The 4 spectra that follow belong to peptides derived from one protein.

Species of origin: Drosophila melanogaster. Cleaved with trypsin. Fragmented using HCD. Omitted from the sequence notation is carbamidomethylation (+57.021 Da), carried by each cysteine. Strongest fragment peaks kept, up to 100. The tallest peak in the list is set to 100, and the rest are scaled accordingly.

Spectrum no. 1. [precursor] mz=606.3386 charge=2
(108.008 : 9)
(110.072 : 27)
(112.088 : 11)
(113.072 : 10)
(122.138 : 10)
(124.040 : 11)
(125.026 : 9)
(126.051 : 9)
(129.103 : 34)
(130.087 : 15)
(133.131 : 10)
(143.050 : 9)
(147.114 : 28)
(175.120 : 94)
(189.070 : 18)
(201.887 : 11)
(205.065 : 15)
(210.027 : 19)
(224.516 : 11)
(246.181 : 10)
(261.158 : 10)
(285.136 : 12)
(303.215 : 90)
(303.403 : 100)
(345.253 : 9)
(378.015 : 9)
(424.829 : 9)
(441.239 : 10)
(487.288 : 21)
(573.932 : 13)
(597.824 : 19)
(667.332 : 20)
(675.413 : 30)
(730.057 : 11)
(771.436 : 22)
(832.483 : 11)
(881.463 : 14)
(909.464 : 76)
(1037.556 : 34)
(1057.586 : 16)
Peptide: HFRPEIEKR - 98%
Peak labels: {"imm. H": 110.072, "imm. R-NH3": 112.088, "y1": 175.120, "b2": 285.136, "y2": 303.215, "b3": 441.239, "precursor-NH3++": 597.824, "b5": 667.332, "y6": 771.436, "a7": 881.463, "b7": 909.464, "b8": 1037.556, "y8-NH3": 1057.586}

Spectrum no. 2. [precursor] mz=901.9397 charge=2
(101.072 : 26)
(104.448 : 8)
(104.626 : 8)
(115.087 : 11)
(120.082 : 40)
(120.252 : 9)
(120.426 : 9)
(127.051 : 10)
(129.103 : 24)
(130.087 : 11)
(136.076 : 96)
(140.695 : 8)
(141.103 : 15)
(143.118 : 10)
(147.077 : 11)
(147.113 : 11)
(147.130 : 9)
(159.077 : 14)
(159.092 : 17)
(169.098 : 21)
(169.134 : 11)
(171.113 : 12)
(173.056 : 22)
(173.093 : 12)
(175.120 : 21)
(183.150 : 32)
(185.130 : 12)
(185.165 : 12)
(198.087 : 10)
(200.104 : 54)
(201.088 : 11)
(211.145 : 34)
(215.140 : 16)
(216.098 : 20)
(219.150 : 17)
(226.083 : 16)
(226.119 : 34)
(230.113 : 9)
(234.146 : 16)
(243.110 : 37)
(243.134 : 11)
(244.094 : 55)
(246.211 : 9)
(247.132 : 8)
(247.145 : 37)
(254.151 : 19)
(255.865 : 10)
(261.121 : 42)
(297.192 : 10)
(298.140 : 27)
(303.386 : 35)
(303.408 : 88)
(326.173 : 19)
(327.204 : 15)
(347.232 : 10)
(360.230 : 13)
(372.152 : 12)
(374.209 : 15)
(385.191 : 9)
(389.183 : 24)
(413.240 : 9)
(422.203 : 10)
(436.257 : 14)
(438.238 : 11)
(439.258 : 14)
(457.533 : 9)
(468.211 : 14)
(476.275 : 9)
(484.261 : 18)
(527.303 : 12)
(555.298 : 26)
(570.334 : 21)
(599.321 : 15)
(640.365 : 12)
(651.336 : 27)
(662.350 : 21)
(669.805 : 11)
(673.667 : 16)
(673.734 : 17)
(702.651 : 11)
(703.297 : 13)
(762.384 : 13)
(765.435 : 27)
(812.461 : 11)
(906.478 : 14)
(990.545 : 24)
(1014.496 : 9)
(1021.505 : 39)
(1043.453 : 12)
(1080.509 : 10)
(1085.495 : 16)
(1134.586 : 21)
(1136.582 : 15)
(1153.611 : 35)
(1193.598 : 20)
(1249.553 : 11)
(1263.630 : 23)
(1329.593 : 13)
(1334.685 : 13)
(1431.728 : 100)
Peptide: GDAQPAEIDMLWEISK - 99%
Peak labels: {"imm. Q": 101.072, "y1-H2O": 129.103, "y1-NH3": 130.087, "y1": 147.113, "imm. W": 159.092, "b2": 173.056, "a3": 216.098, "b3-H2O": 226.083, "y2": 234.146, "b3": 244.094, "internal PAE": 298.140, "y3": 347.232, "b4": 372.152, "y4": 476.275, "y5": 662.350, "y7": 906.478, "y8": 1021.505, "y9": 1134.586, "y10": 1263.630, "y11": 1334.685, "y12": 1431.728}

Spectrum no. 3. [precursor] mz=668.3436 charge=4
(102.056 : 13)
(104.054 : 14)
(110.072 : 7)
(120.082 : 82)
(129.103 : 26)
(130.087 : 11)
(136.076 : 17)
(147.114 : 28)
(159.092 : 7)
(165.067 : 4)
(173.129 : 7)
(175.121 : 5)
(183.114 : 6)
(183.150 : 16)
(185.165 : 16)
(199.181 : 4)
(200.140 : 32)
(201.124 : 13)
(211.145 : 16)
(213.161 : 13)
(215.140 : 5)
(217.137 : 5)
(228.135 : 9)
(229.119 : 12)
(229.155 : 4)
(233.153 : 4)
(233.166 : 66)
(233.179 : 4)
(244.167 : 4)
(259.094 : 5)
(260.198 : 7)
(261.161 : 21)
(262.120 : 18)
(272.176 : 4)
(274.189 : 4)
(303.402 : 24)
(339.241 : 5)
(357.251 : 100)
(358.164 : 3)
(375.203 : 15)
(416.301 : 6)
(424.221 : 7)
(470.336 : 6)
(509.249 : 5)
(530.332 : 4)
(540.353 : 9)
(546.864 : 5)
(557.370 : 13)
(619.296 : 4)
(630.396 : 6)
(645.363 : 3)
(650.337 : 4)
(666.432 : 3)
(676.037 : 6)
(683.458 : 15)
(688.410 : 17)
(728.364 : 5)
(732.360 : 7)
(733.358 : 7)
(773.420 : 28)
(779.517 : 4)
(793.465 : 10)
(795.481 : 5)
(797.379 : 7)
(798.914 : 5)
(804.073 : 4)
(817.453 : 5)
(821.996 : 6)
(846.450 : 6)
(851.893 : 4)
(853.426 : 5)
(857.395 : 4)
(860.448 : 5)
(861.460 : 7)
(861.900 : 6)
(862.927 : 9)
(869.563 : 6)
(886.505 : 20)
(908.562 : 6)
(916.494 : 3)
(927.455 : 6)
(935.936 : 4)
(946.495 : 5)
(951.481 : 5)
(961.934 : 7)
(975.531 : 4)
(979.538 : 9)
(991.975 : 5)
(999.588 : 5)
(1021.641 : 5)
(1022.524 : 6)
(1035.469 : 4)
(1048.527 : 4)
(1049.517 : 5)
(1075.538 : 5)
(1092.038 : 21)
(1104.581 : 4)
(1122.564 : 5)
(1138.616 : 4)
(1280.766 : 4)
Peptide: LFNISGHVNRPCTVEEEMSIPLK - 99%
Peak labels: {"imm. E": 102.056, "imm. M": 104.054, "imm. H": 110.072, "imm. F": 120.082, "y1-H2O": 129.103, "y1-NH3": 130.087, "y1": 147.114, "internal IS-CO": 173.129, "internal IS-H2O": 183.114, "internal IP-CO": 183.150, "internal NI-CO": 200.140, "internal IS": 201.124, "internal IP": 211.145, "internal NI": 228.135, "internal VE": 229.119, "a2": 233.166, "internal EE": 259.094, "y2": 260.198, "b2": 261.161, "internal FN": 262.120, "y3-H2O": 339.241, "y3": 357.251, "internal VEE": 358.164, "b3": 375.203, "y4": 470.336, "y5": 557.370, "y6": 688.410, "y19+++": 728.364, "y21+++": 804.073, "y7": 817.453, "b15++": 862.927, "b16++": 927.455, "y8": 946.495, "y16++": 951.481, "b17++": 991.975, "y18++": 1048.527, "y9": 1075.538, "y19++": 1092.038, "b10": 1138.616}

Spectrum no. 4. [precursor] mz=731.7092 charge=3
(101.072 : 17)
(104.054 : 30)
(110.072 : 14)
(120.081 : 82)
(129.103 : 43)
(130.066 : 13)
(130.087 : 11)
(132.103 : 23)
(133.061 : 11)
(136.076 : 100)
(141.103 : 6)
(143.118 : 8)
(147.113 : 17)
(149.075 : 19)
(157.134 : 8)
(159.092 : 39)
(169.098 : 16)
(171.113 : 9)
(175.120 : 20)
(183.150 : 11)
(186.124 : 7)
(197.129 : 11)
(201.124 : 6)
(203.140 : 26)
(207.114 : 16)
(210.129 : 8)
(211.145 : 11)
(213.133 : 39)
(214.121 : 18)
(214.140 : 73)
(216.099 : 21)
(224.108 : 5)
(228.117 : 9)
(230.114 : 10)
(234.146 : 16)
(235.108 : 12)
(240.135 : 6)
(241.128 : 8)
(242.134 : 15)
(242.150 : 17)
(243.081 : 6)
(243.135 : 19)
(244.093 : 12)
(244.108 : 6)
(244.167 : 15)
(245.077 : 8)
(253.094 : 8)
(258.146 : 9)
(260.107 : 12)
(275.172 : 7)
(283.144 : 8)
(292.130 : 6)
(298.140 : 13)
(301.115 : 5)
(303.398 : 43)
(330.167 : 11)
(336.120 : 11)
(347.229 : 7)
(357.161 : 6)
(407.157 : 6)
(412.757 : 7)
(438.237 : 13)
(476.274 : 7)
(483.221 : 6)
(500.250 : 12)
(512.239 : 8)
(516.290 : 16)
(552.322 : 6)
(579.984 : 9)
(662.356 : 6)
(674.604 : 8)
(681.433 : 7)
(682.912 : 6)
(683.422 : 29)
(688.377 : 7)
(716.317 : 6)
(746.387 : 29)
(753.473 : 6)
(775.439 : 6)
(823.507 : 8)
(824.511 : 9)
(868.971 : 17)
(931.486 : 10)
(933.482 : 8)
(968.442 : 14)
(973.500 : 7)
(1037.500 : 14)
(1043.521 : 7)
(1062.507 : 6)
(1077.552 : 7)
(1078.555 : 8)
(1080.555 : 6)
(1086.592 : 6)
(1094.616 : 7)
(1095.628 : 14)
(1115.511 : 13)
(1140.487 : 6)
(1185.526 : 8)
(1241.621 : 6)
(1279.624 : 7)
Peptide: FVKGDAQPAEIDM[Oxidation]LWEISK - 90%
Peak labels: {"imm. Q": 101.072, "imm. M": 104.054, "imm. F": 120.081, "y1-H2O": 129.103, "y1-NH3": 130.087, "y1": 147.113, "imm. W": 159.092, "y2": 234.146, "y3": 347.229, "y4": 476.274, "y5": 662.356, "b7": 746.387, "y6": 775.439, "y8-CH4SO": 973.500, "y8": 1037.500, "b10": 1043.521, "y9-CH4SO": 1086.592, "y10": 1279.624}

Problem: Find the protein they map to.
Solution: NADH dehydrogenase [ubiquinone] flavoprotein 1, mitochondrial (ND-51, Q9VMI3).

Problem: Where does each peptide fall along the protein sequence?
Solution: LFNISGHVNRPCTVEEEMSIPLK (290-312), FVKGDAQPAEIDMLWEISK (414-432), GDAQPAEIDMLWEISK (417-432), HFRPEIEKR (456-464).

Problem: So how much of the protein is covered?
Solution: 51 of the 474 residues, or 11%.